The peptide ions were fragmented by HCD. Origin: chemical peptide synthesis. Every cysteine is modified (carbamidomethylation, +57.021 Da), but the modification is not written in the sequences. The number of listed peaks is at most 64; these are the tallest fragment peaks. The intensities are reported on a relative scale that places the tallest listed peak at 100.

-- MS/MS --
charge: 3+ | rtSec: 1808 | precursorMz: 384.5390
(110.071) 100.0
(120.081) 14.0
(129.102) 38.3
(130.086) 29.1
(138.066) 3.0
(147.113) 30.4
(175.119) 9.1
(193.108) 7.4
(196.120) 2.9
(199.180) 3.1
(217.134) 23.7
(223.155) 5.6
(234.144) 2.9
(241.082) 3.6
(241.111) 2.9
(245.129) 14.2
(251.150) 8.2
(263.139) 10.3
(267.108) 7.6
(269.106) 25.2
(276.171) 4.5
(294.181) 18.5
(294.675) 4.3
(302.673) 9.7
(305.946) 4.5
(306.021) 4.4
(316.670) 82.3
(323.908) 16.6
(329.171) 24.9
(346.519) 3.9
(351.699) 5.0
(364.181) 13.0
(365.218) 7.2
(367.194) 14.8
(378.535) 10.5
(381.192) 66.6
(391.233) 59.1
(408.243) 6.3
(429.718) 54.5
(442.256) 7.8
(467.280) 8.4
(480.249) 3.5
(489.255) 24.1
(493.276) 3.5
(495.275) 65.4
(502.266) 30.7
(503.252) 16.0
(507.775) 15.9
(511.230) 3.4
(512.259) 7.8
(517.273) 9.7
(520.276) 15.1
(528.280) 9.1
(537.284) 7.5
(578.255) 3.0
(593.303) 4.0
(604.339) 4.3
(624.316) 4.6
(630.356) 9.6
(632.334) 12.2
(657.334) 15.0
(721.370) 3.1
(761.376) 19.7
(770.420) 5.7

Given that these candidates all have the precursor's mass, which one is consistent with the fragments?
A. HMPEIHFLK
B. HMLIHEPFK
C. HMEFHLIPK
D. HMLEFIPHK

HMLIHEPFK, option B. b and y ions matched in the spectrum: 5 for A, 18 for B, 5 for C and 7 for D.

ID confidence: 0.99
Peak annotations: 110.071 immonium H; 316.670 b5++; 381.192 b6++; 495.275 b4+; 391.233 y3+; 429.718 b7++; 129.102 y1-H2O+; 502.266 y4-H2O+; 147.113 y1+; 130.086 y1-NH3+; 269.106 b2+; 329.171 y5++; 217.134 int. PF-CO; 761.376 b6+; 294.181 y2+; 503.252 b8++; 507.775 y8++; 520.276 y4+; 657.334 y5+; 245.129 int. PF; 120.081 immonium F; 364.181 b3-H2O+; 632.334 b5+; 378.535 p-H2O+++; 467.280 a4+; 251.150 int. IH; 442.256 y7++; 267.108 int. HE; 770.420 y6+; 223.155 int. IH-CO; 276.171 y2-H2O+; 604.339 a5+; 493.276 int. LIHE; 511.230 int. HEPF; 241.111 a2+; 196.120 y3++